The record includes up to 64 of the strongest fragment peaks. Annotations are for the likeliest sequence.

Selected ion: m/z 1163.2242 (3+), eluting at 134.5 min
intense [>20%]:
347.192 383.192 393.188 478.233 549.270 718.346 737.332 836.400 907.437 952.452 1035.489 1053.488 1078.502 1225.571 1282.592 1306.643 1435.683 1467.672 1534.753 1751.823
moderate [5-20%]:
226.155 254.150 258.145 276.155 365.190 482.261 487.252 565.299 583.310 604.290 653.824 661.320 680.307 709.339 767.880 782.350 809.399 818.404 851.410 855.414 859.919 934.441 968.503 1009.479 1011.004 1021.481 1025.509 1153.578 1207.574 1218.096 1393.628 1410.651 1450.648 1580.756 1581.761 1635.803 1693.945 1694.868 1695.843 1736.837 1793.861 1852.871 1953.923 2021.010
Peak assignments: 737.33 [y(7)] | 1467.67 [y(15)] | 1282.59 [y(13)] | 1078.50 [y(11)] | 549.27 [y(5)] | 952.45 [b(9)] | 1035.49 [b(10)-H2O] | 383.19 [int(PGVE)] | 347.19 [y(3)] | 836.40 [y(8)] | 1534.75 [b(15)] | 478.23 [y(4)] | 1306.64 [b(13)] | 393.19 [b(4)] | 1435.68 [b(14)] | 718.35 [b(14)²⁺] | 907.44 [y(9)] | 1225.57 [y(12)] | 1751.82 [y(18)] | 1011.00 [b(20)²⁺] | 482.26 [int(PGVEV)] | 1021.48 [y(10)] | 1581.76 [y(16) 13C] | 276.16 [y(2)] | 1580.76 [y(16)] | 1953.92 [y(20)] | 1852.87 [y(19)] | 680.31 [y(6)] | 1410.65 [y(14)] | 782.35 [b(7)] | 254.15 [int(PGV)] | 1393.63 [y(14)-NH3] | 1793.86 [b(18)] | 934.44 [b(9)-H2O] | 767.88 [b(15)²⁺] | 583.31 [int(PGVEVT)] | 1450.65 [y(15)-NH3] | 1635.80 [b(16)] | 653.82 [b(13)²⁺] | 258.15 [y(2)-H2O] | 1207.57 [b(12)] | 818.40 [b(16)²⁺] | 1736.84 [b(17)] | 604.29 [b(12)²⁺] | 859.92 [b(17)-H2O²⁺] | 2021.01 [b(20)] | 709.34 [b(14)-H2O²⁺] | 1218.10 [y(25)²⁺] | 661.32 [int(PEYGLT)] | 809.40 [b(16)-H2O²⁺]
Candidates:
- TPGHPEYGLTPGVEVTTGNLGQGFGNAVGMAMAEK (prob. 0.99)
Modified residues: none
Elemental formula: C151H235N41O50S2
Precursor mass error: -1.2 ppm
Intensity explained: 83%
Observed mass: 3486.651 Da
Residues the ladder does not order: T1-H4, P5-Y7, G8-L9, P11-G12, E34-K35

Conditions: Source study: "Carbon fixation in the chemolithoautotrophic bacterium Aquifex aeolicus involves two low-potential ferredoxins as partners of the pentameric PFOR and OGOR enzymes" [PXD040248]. Derived from Aquifex aeolicus. Recorded for this sample: strain: VF5; material: cells; medium: SME mineral medium with thiosulfate under H2/CO2; time: late exponential phase; extract: total protein extract (5% SDS), S-Trap digestion. The protease used was trypsin. Acquired on Q Exactive with HCD.